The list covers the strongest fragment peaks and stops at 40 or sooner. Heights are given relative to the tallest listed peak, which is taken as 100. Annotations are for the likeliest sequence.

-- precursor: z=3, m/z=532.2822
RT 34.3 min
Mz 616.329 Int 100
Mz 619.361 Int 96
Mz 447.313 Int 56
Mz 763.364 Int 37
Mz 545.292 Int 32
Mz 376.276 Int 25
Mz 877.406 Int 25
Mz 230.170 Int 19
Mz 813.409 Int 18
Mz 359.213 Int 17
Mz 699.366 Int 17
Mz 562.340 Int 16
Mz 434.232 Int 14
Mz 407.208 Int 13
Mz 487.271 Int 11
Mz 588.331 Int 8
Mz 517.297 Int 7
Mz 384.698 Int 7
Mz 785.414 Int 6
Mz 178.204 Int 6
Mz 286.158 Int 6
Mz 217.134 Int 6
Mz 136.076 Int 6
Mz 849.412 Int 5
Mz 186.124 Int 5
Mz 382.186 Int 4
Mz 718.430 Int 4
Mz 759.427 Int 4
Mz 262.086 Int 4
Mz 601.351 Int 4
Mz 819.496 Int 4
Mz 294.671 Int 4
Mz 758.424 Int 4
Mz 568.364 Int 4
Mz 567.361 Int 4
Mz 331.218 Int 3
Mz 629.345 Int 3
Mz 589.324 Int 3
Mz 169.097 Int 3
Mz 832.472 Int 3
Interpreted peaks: 376.276 (y1 +K[+229.1629]) | 447.313 (y2 +A) | 562.340 (y3 +D) | 619.361 (y4 +G) | 718.430 (y5 +V) | 832.472 (y6 +N) | 359.213 (b1 +[+229.1629]-E) | 545.292 (b2 +W) | 616.329 (b3 +A) | 763.364 (b4 +M[+15.9949]) | 877.406 (b5 +N) | 601.351 (y4-H2O) | 699.366 (b4-CH4SO) | 813.409 (b5-CH4SO) | 331.218 (a1) | 517.297 (a2) | 588.331 (a3) | 849.412 (a5) | 262.086 (int. M[+15.9949]N) | 230.170 (cleaved tag)
Sequence: [+229.1629]-EWAM[+15.9949]NVGDAK[+229.1629], probability 0.99
PTMs: a TMT 6/10/11-plex tag on the N-terminus, oxidation on M4 and a TMT 6/10/11-plex tag on K10 | Monoisotopic mass: 1593.8227 Da | Mass error: +1.3 ppm | Intensity explained: 81% | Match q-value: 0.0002 | Protein match: Catechol O-methyltransferase (Comt, O88587) | Position in protein: 80-89 | Measured neutral mass: 1593.825 Da | Stretches of unproven order: none

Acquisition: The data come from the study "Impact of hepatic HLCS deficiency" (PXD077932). Organism of origin: Mus musculus. Recorded for this sample: run type: fraction series; material: liver; genotype: Hlcs floxed; time: 24 h fasted; tmt mix: eGFP-injected control and iCre-injected Hlcs liver knockout; fraction: 2. Digestion: trypsin. The instrument was Orbitrap Fusion Lumos, and the fragmentation method was HCD.